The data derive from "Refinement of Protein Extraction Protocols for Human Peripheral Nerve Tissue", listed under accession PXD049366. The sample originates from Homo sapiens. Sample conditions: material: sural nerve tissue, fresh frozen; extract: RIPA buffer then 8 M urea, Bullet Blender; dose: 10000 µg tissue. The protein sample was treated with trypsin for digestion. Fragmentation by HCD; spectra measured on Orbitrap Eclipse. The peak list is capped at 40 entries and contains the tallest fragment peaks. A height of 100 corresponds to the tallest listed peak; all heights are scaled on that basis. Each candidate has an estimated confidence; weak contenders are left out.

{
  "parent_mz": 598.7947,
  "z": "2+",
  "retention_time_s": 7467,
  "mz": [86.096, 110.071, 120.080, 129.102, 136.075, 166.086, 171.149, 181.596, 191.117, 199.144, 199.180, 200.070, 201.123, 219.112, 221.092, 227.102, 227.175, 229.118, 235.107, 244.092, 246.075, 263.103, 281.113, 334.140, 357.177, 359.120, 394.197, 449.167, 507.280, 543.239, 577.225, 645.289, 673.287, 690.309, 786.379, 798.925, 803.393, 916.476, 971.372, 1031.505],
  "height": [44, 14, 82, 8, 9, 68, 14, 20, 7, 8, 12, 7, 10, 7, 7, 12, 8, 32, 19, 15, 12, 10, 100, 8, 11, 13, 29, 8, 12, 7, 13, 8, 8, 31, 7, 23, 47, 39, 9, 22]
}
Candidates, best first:
- FADDQLIIDF - 0.99
PTMs: none
Molecular formula: C56H81N11O18
Calculated mass: 1195.5761 Da
Precursor error: -1.1 ppm
Bond coverage: 8 of 9
Source protein: Calpain-2 catalytic subunit (CAPN2, P17655)
Position in protein: 650-659
Organism: Homo sapiens
Measured neutral mass: 1195.575 Da
Termini: one end was not made by the enzyme
Peak assignments: {"86.096": "imm. L/I", "120.080": "imm. F", "166.086": "y1", "191.117": "a2", "199.180": "LI-28 internal", "201.123": "ID-28 internal", "219.112": "b2", "227.175": "LI internal", "229.118": "ID internal", "244.092": "DQ internal", "263.103": "y2-18", "281.113": "y2", "334.140": "b3", "357.177": "DQL internal", "359.120": "DDQ internal", "394.197": "y3", "449.167": "b4", "507.280": "y4", "577.225": "b5", "673.287": "b6-17", "690.309": "b6", "803.393": "b7", "916.476": "b8", "1031.505": "b9"}